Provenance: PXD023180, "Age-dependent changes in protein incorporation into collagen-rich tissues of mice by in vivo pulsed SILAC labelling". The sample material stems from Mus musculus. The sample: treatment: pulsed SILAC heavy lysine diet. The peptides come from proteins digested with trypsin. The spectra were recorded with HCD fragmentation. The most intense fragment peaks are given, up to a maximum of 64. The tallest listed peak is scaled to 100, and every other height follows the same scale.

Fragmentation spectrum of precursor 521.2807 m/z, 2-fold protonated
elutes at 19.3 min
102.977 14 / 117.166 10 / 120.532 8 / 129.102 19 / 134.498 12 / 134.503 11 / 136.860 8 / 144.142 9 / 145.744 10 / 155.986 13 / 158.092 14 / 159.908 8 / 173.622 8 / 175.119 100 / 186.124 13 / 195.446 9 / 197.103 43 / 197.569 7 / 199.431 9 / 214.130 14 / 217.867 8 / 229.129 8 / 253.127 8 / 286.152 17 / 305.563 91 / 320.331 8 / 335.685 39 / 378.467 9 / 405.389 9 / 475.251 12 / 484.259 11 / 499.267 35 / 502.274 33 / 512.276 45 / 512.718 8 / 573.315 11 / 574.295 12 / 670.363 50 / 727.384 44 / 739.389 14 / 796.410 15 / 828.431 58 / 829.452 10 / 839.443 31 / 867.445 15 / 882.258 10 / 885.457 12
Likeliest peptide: GRTGPAGAAGAR
Match confidence: confident, 99%
Other possibilities: none found
Modifications: none
Formula: C41H72N18O14
Precursor error: -0.7 ppm
Bond coverage: 8 of 11
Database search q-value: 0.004
From protein: Collagen alpha-1(II) chain (Col2a1, P28481)
Position in protein: 333-344
Residues whose order the peaks leave open: G1-R2, G7-A9
Fragment ions:
102.977 14 <n/a> / 117.166 10 <n/a> / 120.532 8 <n/a> / 129.102 19 <n/a> / 134.498 12 <n/a> / 134.503 11 <n/a> / 136.860 8 <n/a> / 144.142 9 <n/a> / 145.744 10 <n/a> / 155.986 13 <n/a> / 158.092 14 <y1-NH3> / 159.908 8 <n/a> / 173.622 8 <n/a> / 175.119 100 <y1> / 186.124 13 <n/a> / 195.446 9 <n/a> / 197.103 43 <b2-NH3> / 197.569 7 <n/a> / 199.431 9 <n/a> / 214.130 14 <b2> / 217.867 8 <n/a> / 229.129 8 <y2-NH3> / 253.127 8 <n/a> / 286.152 17 <y3-NH3> / 305.563 91 <n/a> / 320.331 8 <n/a> / 335.685 39 <y8²⁺> / 378.467 9 <n/a> / 405.389 9 <n/a> / 475.251 12 <n/a> / 484.259 11 <y11-NH3²⁺> / 499.267 35 <n/a> / 502.274 33 <y6> / 512.276 45 <prec-H2O²⁺> / 512.718 8 <n/a> / 573.315 11 <y7> / 574.295 12 <n/a> / 670.363 50 <y8> / 727.384 44 <y9> / 739.389 14 <b9> / 796.410 15 <b10> / 828.431 58 <y10> / 829.452 10 <n/a> / 839.443 31 <a11> / 867.445 15 <b11> / 882.258 10 <n/a> / 885.457 12 <n/a>